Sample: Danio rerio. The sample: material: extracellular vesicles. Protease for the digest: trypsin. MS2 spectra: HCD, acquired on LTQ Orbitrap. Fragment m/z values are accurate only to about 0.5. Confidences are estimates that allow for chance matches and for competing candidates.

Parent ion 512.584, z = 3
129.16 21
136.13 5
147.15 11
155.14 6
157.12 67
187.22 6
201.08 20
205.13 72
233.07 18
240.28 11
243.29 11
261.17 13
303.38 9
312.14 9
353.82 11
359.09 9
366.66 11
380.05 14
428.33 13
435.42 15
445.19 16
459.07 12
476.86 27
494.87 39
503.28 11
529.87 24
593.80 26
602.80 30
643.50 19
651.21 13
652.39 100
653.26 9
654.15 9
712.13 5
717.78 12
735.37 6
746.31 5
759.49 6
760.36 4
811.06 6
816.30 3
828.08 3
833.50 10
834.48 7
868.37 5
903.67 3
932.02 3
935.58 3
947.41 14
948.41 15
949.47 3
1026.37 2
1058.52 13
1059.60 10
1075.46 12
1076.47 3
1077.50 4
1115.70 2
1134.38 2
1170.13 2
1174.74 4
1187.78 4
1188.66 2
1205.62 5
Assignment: TMVEQNSDELKNK
Assignment confidence: 0.99
Neutral mass: 1534.730 Da | Order taken from the database: D8-K11
Annotation:
129.16 21 y1-18
136.13 5 unassigned
147.15 11 y1
155.14 6 unassigned
157.12 67 unassigned
187.22 6 unassigned
201.08 20 unassigned
205.13 72 a2
233.07 18 b2
240.28 11 unassigned
243.29 11 unassigned
261.17 13 y2
303.38 9 unassigned
312.14 9 unassigned
353.82 11 unassigned
359.09 9 unassigned
366.66 11 unassigned
380.05 14 unassigned
428.33 13 unassigned
435.42 15 y11^3+
445.19 16 unassigned
459.07 12 unassigned
476.86 27 unassigned
494.87 39 unassigned
503.28 11 unassigned
529.87 24 unassigned
593.80 26 y10-18^2+
602.80 30 y10^2+
643.50 19 y11-18^2+
651.21 13 unassigned
652.39 100 y11^2+
653.26 9 unassigned
654.15 9 unassigned
712.13 5 unassigned
717.78 12 y12^2+
735.37 6 unassigned
746.31 5 y6
759.49 6 unassigned
760.36 4 unassigned
811.06 6 unassigned
816.30 3 y7-17
828.08 3 unassigned
833.50 10 y7
834.48 7 unassigned
868.37 5 unassigned
903.67 3 unassigned
932.02 3 unassigned
935.58 3 unassigned
947.41 14 y8
948.41 15 unassigned
949.47 3 unassigned
1026.37 2 unassigned
1058.52 13 y9-17
1059.60 10 y9-17 13C
1075.46 12 y9
1076.47 3 y9 13C
1077.50 4 unassigned
1115.70 2 unassigned
1134.38 2 unassigned
1170.13 2 unassigned
1174.74 4 unassigned
1187.78 4 unassigned
1188.66 2 unassigned
1205.62 5 unassigned